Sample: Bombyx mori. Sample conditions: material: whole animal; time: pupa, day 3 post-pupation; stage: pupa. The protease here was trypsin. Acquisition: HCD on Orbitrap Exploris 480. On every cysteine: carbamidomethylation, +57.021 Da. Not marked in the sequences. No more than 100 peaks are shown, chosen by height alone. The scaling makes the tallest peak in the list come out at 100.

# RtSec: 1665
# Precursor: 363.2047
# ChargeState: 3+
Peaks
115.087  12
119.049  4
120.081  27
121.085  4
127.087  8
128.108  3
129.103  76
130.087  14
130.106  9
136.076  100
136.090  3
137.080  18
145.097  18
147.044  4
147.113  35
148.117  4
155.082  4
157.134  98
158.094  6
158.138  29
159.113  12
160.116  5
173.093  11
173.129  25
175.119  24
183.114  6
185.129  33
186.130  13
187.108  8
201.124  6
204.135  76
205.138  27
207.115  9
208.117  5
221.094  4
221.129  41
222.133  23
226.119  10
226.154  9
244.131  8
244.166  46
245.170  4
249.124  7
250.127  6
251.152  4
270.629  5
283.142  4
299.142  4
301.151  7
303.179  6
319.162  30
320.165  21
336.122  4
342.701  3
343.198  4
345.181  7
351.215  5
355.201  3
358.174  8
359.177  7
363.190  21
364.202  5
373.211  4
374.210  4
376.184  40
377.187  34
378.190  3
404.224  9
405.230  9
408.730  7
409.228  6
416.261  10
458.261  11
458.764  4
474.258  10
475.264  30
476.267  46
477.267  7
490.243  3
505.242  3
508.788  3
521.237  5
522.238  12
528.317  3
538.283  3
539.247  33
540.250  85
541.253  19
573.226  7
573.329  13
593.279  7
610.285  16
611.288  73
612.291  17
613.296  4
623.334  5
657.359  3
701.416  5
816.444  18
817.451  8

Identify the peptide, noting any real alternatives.
ATVDKVTEPK
ID confidence: 0.99

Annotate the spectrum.
y1-H2O (129.103), y1-NH3 (130.087), y1-H2O isotope (130.106), a2 (145.097), y1 (147.113), y1 isotope (148.117), b2-H2O (155.082), b2 (173.093), y3(2+) (187.108), y2-H2O (226.154), y2 (244.166), y2 isotope (245.170), y6-NH3(2+) (342.701), y6(2+) (351.215), y3-H2O (355.201), y3 (373.211), y7(2+) (408.730), y7(2+) isotope (409.228), y8(2+) (458.261), y8(2+) isotope (458.764), y4 (474.258), y9(2+) (508.788), y5 (573.329), y6 (701.416), y7 (816.444), y7 isotope (817.451)

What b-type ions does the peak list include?
b2.

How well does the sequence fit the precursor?
We calculate m/z 363.2046, so the error is +0.2 ppm.

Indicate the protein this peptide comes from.
Microtubule-actin cross-linking factor 1 (A0A8R2R6I4), residues 3247 to 3256; number of other genes with the same peptide: 25.